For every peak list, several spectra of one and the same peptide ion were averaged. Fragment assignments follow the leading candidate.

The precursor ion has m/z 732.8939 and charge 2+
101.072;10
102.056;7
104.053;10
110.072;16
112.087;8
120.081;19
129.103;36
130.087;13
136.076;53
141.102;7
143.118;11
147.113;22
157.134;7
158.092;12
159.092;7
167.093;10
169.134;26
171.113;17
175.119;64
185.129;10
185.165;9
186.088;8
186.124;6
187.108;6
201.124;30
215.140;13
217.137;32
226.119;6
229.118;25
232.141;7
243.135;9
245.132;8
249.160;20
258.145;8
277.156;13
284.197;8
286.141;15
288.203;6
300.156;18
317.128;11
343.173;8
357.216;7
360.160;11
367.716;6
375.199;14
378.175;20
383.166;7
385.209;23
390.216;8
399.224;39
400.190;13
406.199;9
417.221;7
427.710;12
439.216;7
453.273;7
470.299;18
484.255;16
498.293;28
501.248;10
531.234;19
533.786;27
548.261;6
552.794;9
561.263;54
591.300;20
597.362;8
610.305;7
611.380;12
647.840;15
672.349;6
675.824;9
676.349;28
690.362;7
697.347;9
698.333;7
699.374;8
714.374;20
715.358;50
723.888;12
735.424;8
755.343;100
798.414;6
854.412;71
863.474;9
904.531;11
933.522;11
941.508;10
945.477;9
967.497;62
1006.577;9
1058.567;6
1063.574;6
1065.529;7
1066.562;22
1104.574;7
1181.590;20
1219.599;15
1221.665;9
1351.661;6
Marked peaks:
* 102.056 = imm. E
* 110.072 = imm. H
* 112.087 = imm. R-NH3
* 143.118 = a2
* 158.092 = y1-NH3
* 171.113 = b2
* 175.119 = y1
* 201.124 = internal-LD-CO
* 229.118 = internal-LD
* 284.197 = b3
* 286.141 = internal-GLD
* 375.199 = y3
* 378.175 = y6^2
* 385.209 = internal-GLDV
* 399.224 = b4
* 427.710 = y7^2
* 470.299 = a5
* 484.255 = y8^2
* 498.293 = b5
* 533.786 = y9^2
* 561.263 = y5
* 591.300 = y10^2
* 611.380 = b6
* 647.840 = y11^2
* 676.349 = y12^2
* 723.888 = prec-H2O^2
* 755.343 = y6
* 854.412 = y7
* 904.531 = b8
* 967.497 = y8
* 1066.562 = y9
* 1181.590 = y10
Proposed peptide: LGLDVLVH(cam)GEAER (99%)
Modified residues: carbamidomethylation on H8; Matched intensity: 52%; Protein match: 5-methyltetrahydropteroyltriglutamate--homocysteine methyltransferase (metE, P25665); Location: 475-487; Species: Escherichia coli

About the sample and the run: Source organism: Escherichia coli. How were the ions fragmented? By HCD.